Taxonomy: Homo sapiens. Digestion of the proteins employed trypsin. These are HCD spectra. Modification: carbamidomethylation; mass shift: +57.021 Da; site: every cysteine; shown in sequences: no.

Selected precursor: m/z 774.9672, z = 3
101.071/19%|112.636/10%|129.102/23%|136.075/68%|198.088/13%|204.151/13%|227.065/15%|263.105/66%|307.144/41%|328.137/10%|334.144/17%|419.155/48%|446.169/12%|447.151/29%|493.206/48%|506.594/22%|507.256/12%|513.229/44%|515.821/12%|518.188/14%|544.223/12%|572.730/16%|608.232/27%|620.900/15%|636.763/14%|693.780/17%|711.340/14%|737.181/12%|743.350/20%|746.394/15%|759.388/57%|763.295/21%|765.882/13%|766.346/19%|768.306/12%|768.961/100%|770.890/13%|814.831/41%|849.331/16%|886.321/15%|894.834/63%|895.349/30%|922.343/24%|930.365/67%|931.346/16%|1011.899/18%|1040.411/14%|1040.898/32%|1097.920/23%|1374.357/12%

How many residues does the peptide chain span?
Peptide length = 19 residues.

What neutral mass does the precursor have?
Taking the proton mass 1.00728 off the m/z and then multiplying by 3 gives 2321.880 Da.

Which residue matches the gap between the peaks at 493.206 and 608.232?
The interval measures 115.026 and matches asparagine (N) with deamidation, residue mass 115.027.

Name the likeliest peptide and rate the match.
QDGYACNQNQGRCYN[Deamidated]GECK (99%)

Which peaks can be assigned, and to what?
  101.071 a1
  129.102 y1-18
  136.075 Imm-Y
  227.065 b2-17
  307.144 y2
  419.155 y3-17
  446.169 b4-18
  447.151 b4-17
  493.206 y4
  518.188 b5-17
  544.223 y8^2
  572.730 y9^2
  608.232 y5
  636.763 y10^2
  693.780 y11^2
  768.306 b13-17^2
  768.961 p-18^3
  814.831 y13^2
  849.331 b14-18^2
  886.321 y14-17^2
  894.834 y14^2
  930.365 y15^2
  931.346 y7
  1011.899 y16^2
  1040.411 y17^2
  1097.920 y18^2

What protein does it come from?
Disintegrin and metalloproteinase domain-containing protein 23 (ADAM23, O75077), residues 587 to 605.

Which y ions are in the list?
y2, y4, y5, y7, y8, y9, y10, y11, y13, y14, y15, y16, y17 and y18.

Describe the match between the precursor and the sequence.
m/z (calc) = 774.9689; error = -2.2 ppm.

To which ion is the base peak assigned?
The identity of the m/z 768.961 peak is p-18^3: the whole peptide after loss of water.